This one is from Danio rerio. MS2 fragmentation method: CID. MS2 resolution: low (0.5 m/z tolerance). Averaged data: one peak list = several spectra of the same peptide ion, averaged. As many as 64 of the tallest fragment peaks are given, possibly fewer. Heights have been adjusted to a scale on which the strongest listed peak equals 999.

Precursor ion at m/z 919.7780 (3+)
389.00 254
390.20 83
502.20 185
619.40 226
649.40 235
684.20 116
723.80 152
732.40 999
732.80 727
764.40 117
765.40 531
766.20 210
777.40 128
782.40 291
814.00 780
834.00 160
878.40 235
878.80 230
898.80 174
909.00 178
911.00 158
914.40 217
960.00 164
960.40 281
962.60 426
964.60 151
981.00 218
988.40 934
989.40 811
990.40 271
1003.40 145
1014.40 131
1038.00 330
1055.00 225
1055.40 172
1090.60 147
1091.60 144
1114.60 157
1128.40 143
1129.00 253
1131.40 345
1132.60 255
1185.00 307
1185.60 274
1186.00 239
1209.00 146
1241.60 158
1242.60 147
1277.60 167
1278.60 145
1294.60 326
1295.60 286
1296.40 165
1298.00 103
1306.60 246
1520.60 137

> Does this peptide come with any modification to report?
Negative.

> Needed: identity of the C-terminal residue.
Residue: lysine (K).

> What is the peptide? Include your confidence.
VENGPWVGYEYPEFQGQQFILEK
Est. probability: 99%

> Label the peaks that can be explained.
619.40: y10²⁺, 649.40: y5, 684.20: y11²⁺, 732.40: y12²⁺, 764.40: b7-H2O, 765.40: b7-NH3, 777.40: y6, 782.40: b7, 814.00: y13²⁺, 878.40: y14²⁺, 960.40: y15²⁺, 962.60: y8, 988.40: y16²⁺, 1038.00: y17²⁺, 1055.00: b18²⁺, 1090.60: y9, 1129.00: b19²⁺, 1131.40: y18²⁺ or b10, 1185.00: b20²⁺, 1241.60: b21²⁺, 1277.60: b11-NH3, 1278.60: b11-NH3 M+1, 1294.60: b11, 1295.60: b11 M+1, 1306.60: b22²⁺, 1520.60: b13